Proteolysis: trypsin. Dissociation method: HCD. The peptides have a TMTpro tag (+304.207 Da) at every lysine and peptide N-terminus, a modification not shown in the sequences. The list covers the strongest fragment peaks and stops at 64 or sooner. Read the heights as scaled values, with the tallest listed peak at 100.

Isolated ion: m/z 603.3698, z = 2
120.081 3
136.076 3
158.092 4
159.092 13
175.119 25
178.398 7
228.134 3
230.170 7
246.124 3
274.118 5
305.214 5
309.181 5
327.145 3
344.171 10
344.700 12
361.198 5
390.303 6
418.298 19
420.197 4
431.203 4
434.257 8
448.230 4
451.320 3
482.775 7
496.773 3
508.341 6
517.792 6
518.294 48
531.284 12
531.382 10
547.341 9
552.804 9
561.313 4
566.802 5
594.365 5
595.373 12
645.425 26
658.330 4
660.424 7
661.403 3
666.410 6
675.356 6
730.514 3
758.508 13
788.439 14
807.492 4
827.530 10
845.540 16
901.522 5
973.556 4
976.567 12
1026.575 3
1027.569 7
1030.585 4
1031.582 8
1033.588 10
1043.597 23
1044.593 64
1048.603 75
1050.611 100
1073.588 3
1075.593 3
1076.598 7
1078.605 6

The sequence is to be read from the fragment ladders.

The neutral mass of the precursor (m/z 603.3698, 2+) is 1204.725 Da.

The y series goes from the C-terminus, and its starting value is water plus a proton (19.018):
y1 175.119: +156.101 = R
y2 361.198: +186.079 = W
y3 448.230: +87.032 = S
y4 561.313: +113.083 = L/I
y5 675.356: +114.043 = N
y6 788.439: +113.083 = L/I
Step from the final y ion to the whole peptide (MH+): 417.29 = L/I with the terminal +304.21

For the b series, read from the N-terminus and start from a proton (1.007):
b1 418.298: +417.291 = L/I with the terminal +304.21
b2 531.382: +113.084 = L/I
b3 645.425: +114.043 = N
b4 758.508: +113.083 = L/I
b5 845.540: +87.032 = S
Last b ion to MH+ minus water: 342.18 = possibly R + W (order not shown)

The matched peptide is ILNLSWR, calculated mass 1204.725 Da. The mass differences alone cannot distinguish L from I.

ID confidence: very strong
Ion assignments:
ion	m/z
y1-NH3	158.092
immonium W	159.092
y1	175.119
intact tag	305.214
y2-NH3	344.171
y2	361.198
a1	390.303
b1	418.298
y3-NH3	431.203
y3	448.230
b2	531.382
y4	561.313
parent-H2O++	594.365
b3	645.425
y5-NH3	658.330
y5	675.356
a4	730.514
b4	758.508
y6	788.439
b5-H2O	827.530
b5	845.540